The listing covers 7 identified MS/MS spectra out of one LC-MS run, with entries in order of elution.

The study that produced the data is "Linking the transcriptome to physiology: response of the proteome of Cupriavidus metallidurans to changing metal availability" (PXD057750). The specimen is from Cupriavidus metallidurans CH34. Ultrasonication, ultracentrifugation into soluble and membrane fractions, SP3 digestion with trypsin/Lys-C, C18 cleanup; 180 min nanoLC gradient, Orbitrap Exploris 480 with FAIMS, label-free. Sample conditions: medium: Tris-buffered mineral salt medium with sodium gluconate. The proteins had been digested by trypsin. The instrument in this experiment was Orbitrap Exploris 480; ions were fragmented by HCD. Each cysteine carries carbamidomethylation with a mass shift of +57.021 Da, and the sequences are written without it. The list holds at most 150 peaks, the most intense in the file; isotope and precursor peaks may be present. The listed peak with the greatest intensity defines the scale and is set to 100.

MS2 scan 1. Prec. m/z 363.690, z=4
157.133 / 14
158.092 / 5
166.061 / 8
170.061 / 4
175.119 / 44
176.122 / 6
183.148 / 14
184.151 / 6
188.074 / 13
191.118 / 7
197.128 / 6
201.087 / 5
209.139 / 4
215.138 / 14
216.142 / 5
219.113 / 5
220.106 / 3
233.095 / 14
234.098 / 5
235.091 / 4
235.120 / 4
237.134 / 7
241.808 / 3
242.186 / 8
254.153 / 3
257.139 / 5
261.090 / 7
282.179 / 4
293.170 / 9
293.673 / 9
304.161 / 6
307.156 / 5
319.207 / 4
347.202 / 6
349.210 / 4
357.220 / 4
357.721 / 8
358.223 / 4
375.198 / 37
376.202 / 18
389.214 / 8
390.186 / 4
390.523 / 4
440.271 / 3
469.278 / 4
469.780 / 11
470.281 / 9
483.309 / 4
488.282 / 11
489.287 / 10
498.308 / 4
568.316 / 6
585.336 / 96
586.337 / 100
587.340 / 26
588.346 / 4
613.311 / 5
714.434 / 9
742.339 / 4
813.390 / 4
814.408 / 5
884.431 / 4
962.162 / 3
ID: AIVHFAAESHVDR, firm, 99%
Formula: C64H98N20O19
Calculated monoisotopic mass: 1450.7317 Da
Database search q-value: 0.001
From protein: dTDP-glucose 4,6-dehydratase (rfbB, Q1LJR8)
Position in protein: 78-90
Observed mass: 1450.731 Da
Fragment ions: 175.119 -> y1; 389.214 -> y3; 613.311 -> y5; 307.156 -> y5(2+); 742.339 -> y6; 813.390 -> y7; 884.431 -> y8; 390.186 -> y10(3+); 568.316 -> b5; 158.092 -> y1-NH3; 157.133 -> a2; 176.122 -> y1 M+1; 390.523 -> y10(3+) M+1

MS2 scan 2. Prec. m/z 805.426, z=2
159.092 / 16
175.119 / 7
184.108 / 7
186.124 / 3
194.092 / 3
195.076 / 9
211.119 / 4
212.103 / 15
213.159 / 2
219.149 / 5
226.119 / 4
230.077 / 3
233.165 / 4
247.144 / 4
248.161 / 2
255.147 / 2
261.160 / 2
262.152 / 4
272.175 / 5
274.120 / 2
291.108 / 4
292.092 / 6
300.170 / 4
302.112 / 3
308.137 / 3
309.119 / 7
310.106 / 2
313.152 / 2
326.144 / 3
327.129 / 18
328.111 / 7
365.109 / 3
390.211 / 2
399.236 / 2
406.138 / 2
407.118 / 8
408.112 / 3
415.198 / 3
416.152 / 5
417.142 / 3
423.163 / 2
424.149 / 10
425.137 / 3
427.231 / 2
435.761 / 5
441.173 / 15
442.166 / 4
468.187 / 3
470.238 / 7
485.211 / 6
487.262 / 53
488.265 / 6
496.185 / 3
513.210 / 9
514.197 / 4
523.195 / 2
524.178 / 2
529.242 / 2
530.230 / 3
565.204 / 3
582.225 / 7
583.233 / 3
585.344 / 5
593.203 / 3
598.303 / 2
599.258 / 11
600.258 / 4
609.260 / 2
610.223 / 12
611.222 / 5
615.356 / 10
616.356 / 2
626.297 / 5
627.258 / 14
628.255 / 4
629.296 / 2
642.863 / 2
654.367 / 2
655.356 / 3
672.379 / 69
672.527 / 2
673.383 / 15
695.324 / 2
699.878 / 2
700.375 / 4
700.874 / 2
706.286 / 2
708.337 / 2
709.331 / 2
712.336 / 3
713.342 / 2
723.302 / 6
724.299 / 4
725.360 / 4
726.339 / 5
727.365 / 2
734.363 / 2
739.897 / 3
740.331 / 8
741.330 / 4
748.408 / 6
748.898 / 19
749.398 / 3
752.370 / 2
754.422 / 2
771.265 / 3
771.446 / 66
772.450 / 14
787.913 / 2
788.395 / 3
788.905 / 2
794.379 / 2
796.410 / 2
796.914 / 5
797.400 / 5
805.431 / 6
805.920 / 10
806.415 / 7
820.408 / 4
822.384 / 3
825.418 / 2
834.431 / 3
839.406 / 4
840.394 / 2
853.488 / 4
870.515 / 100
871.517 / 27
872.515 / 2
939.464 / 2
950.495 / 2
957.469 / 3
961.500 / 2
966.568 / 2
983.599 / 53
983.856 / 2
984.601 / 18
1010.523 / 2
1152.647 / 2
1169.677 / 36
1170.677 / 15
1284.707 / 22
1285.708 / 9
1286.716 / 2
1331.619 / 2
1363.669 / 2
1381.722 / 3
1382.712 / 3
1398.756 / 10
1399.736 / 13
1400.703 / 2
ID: NPNDWIVVGKPQSR, firm, 99%
Formula: C71H112N22O21
Calculated monoisotopic mass: 1608.8372 Da
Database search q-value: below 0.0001
From protein: Glutamate and aspartate transporter subunit periplasmic-binding component of ABC superfamily (gltI, Q1LRE1)
Position in protein: 215-228
Observed mass: 1608.837 Da
Fragment ions: 175.119 -> y1; 262.152 -> y2; 390.211 -> y3; 487.262 -> y4; 615.356 -> y5; 672.379 -> y6; 771.446 -> y7; 870.515 -> y8; 435.761 -> y8(2+); 983.599 -> y9; 1169.677 -> y10; 585.344 -> y10(2+); 1284.707 -> y11; 642.863 -> y11(2+); 1398.756 -> y12; 699.878 -> y12(2+); 748.408 -> y13(2+); 212.103 -> b2; 326.144 -> b3; 441.173 -> b4; 627.258 -> b5; 740.331 -> b6; 839.406 -> b7; 470.238 -> y4-NH3; 654.367 -> y6-H2O; 655.356 -> y6-NH3; 754.422 -> y7-NH3; 853.488 -> y8-NH3; 966.568 -> y9-NH3; 1152.647 -> y10-NH3; 1381.722 -> y12-NH3; 739.897 -> y13-NH3(2+); 194.092 -> b2-H2O; 195.076 -> b2-NH3; 308.137 -> b3-H2O; 309.119 -> b3-NH3; 423.163 -> b4-H2O; 424.149 -> b4-NH3; 610.223 -> b5-NH3; 723.302 -> b6-NH3; 822.384 -> b7-NH3; 184.108 -> a2; 599.258 -> a5; 796.914 -> precursor-NH3(2+); 805.431 -> precursor(2+); 186.124 -> int. GK; 213.159 -> int. IV; 226.119 -> int. PQ; 230.077 -> int. ND; 272.175 -> int. WI-CO; 274.120 -> int. DW-CO; 300.170 -> int. WI; 302.112 -> int. DW; 313.152 -> int. PQS; 327.129 -> int. PND; 399.236 -> int. WIV; 415.198 -> int. DWI; 513.210 -> int. PNDW; 529.242 -> int. NDWI; 626.297 -> int. PNDWI; 725.360 -> int. PNDWIV; 159.092 -> W immonium; 488.265 -> y4 M+1; 600.258 -> a5 M+1; 611.222 -> b5-NH3 M+1; 616.356 -> y5 M+1; 673.383 -> y6 M+1; 741.330 -> b6 M+1; 772.450 -> y7 M+1; 871.517 -> y8 M+1; 872.515 -> y8 M+2; 984.601 -> y9 M+1; 1170.677 -> y10 M+1; 1285.708 -> y11 M+1; 1286.716 -> y11 M+2

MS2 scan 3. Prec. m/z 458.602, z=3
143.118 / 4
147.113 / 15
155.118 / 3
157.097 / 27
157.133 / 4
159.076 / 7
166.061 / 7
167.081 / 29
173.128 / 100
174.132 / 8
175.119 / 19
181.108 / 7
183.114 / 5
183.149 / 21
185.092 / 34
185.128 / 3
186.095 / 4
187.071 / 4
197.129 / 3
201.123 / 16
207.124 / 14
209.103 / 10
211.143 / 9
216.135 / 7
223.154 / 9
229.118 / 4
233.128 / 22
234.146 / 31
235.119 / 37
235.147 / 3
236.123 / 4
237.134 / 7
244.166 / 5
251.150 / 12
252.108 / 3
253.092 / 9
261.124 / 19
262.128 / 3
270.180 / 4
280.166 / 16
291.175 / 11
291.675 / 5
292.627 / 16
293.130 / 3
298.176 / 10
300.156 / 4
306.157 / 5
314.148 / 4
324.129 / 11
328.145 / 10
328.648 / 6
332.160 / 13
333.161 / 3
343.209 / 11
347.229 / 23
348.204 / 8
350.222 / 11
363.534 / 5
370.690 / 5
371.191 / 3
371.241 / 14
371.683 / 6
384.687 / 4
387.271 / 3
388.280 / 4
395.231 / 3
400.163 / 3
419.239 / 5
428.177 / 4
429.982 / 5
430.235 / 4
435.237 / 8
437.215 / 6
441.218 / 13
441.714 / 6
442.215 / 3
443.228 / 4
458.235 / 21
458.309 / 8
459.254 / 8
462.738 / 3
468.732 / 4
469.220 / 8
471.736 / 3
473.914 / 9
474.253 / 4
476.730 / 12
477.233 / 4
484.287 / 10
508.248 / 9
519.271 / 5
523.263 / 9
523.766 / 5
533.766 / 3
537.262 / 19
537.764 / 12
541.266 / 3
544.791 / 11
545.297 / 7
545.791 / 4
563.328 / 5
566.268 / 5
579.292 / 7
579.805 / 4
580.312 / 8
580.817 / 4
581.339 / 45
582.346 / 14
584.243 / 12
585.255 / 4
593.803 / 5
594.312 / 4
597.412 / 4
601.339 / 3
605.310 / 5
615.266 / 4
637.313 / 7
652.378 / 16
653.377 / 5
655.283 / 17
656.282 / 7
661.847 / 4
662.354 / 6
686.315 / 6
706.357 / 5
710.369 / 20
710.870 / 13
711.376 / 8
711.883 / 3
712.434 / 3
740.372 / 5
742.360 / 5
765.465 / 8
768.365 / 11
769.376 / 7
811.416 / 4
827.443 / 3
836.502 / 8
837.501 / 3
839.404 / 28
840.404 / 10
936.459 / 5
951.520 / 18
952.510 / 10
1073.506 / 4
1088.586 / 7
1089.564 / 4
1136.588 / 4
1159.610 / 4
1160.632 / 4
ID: VHLPSQDILPVR, good, 90%
Formula: C62H104N18O17
Calculated monoisotopic mass: 1372.7827 Da
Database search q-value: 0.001
From protein: Phosphate-binding protein PstS (pstS, Q1LLB2)
Position in protein: 144-155
Observed mass: 1372.784 Da
Fragment ions: 175.119 -> y1; 371.241 -> y3; 597.412 -> y5; 712.434 -> y6; 237.134 -> b2; 350.222 -> b3; 662.354 -> b6; 348.204 -> y6-NH3(2+)
Apparently also in the isolation window: LPSLPYAHDALAPHISK, 4+, precursor 458.25. Ions: 147.113 -> y1; 211.143 -> b2; 234.146 -> y2; 298.176 -> b3; 347.229 -> y3; 484.287 -> y4; 581.339 -> y5; 652.378 -> y6; 765.465 -> y7; 836.502 -> y8; 951.520 -> y9; 1088.586 -> y10

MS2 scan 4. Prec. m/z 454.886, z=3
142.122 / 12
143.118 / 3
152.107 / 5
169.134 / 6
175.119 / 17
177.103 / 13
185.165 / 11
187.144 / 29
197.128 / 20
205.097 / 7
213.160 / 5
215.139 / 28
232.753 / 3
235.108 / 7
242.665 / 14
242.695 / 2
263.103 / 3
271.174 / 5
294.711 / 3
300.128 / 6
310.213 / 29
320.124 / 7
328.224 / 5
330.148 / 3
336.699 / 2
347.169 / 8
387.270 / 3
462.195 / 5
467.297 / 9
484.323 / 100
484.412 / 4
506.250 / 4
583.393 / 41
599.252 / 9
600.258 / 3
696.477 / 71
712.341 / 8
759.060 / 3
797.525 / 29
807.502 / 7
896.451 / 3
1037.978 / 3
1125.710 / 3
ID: FGFDALLHDGDR, good, 90%
Formula: C61H87N17O19
Calculated monoisotopic mass: 1361.6364 Da
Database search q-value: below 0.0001
From protein: Beta-lactamase-like protein (Rmet_0121, Q1LS69)
Position in protein: 118-129
Observed mass: 1361.636 Da
Fragment ions: 175.119 -> y1; 347.169 -> y3; 462.195 -> y4; 599.252 -> y5; 300.128 -> y5(2+); 712.341 -> y6; 896.451 -> y8; 506.250 -> y9(2+); 205.097 -> b2; 177.103 -> a2; 600.258 -> y5 M+1
Apparently also in the isolation window: LTIVPVLR, 2+, precursor 455.81. Ions: 215.139 -> b2; 328.224 -> b3; 387.270 -> y3; 484.323 -> y4; 583.393 -> y5; 696.477 -> y6; 797.525 -> y7

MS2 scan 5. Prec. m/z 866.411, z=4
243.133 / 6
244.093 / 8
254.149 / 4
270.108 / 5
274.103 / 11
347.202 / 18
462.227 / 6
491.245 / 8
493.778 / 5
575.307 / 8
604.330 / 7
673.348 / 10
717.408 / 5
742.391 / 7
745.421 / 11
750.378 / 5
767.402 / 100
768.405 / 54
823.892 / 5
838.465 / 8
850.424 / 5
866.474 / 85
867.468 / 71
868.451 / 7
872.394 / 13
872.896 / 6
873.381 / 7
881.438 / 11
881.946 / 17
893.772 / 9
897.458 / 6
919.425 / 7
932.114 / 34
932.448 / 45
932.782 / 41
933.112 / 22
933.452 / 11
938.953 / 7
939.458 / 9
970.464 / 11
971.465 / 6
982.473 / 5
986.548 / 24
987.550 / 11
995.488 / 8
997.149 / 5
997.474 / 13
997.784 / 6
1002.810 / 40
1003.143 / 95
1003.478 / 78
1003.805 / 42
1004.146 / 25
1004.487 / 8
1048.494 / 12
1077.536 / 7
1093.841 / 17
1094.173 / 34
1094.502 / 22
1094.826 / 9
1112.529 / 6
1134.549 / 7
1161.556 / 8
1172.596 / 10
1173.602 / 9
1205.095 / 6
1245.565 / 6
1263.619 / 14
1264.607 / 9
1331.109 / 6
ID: AITGDPNDRDSPAYLDNLRDPEYEGLLDTAR, good, 90%
Formula: C147H228N42O55
Calculated monoisotopic mass: 3461.6335 Da
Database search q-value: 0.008
From protein: ATP-ase (Rmet_2638, Q1LK11)
Position in protein: 53-83
Observed mass: 3461.615 Da
Fragment ions: 347.202 -> y3; 462.227 -> y4; 575.307 -> y5; 745.421 -> y7; 1263.619 -> y11; 881.438 -> y15(2+); 938.953 -> y16(2+); 995.488 -> y17(2+); 1112.529 -> y19(2+); 893.772 -> y23(3+); 932.114 -> y24(3+); 881.946 -> y15(2+) M+1; 932.448 -> y24(3+) M+1; 932.782 -> y24(3+) M+2; 933.112 -> y24(3+) M+3; 939.458 -> y16(2+) M+1

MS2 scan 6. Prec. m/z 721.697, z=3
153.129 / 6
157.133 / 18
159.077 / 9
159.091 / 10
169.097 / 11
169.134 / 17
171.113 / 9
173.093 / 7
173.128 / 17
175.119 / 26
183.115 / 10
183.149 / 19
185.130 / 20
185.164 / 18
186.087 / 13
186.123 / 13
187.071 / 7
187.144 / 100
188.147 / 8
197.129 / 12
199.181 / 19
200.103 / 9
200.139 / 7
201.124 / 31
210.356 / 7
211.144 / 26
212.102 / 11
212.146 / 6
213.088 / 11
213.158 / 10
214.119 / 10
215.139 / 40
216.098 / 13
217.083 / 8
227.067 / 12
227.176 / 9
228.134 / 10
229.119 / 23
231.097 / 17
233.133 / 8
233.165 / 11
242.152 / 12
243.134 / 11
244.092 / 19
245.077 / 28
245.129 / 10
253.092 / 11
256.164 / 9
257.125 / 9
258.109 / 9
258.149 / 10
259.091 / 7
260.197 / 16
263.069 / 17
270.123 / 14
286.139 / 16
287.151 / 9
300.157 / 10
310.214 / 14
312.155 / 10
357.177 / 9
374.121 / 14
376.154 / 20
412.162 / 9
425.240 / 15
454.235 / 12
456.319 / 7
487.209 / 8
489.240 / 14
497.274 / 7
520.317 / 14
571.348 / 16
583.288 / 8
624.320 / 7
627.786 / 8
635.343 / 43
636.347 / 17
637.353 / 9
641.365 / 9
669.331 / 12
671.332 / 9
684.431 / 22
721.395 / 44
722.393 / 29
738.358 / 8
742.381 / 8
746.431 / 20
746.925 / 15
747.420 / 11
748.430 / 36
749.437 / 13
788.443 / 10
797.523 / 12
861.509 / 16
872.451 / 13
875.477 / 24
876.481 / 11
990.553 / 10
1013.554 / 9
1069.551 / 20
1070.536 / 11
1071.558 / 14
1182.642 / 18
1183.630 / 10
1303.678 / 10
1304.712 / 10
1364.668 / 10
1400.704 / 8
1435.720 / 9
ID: TIEGAQSIEDEELLDM(+15.99)ILK, good, 90%
Formula: C92H155N21O36S
Calculated monoisotopic mass: 2162.0664 Da
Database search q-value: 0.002
From protein: Protein translocase subunit SecA (secA, Q1LIN6)
Position in protein: 733-751
Observed mass: 2162.069 Da
Fragment ions: 260.197 -> y2; 187.144 -> y3(2+); 520.317 -> y4; 635.343 -> y5; 748.430 -> y6; 861.509 -> y7; 990.553 -> y8; 215.139 -> b2; 456.319 -> y4-CH4SO; 571.348 -> y5-CH4SO; 684.431 -> y6-CH4SO; 197.129 -> b2-H2O; 257.125 -> int. GAQ; 258.109 -> int. EGA; 300.157 -> int. IEG; 374.121 -> int. EDE; 376.154 -> int. LDM(+15.99); 489.240 -> int. LLDM(+15.99); 636.347 -> y5 M+1; 637.353 -> y5 M+2; 749.437 -> y6 M+1

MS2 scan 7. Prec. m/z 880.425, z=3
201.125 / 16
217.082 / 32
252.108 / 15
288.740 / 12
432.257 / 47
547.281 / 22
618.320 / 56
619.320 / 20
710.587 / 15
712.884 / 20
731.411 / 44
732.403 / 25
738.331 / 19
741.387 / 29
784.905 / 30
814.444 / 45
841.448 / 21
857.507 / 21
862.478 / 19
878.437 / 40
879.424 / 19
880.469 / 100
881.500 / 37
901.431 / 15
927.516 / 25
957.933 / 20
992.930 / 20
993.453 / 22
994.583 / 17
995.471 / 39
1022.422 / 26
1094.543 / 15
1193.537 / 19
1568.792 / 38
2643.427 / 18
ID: GGHLEDDGPGSLGLDDLLM(+15.99)LADGTVR, good, 90%
Formula: C110H179N31O42S
Calculated monoisotopic mass: 2638.2545 Da
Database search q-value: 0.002
From protein: hydroxymethylpyrimidine kinase (thiD, Q1LS21)
Position in protein: 178-203
Observed mass: 2638.253 Da
Fragment ions: 432.257 -> y4; 547.281 -> y5; 618.320 -> y6; 731.411 -> y7; 878.437 -> y8; 252.108 -> b3; 1022.422 -> b11; 814.444 -> y8-CH4SO; 619.320 -> y6 M+1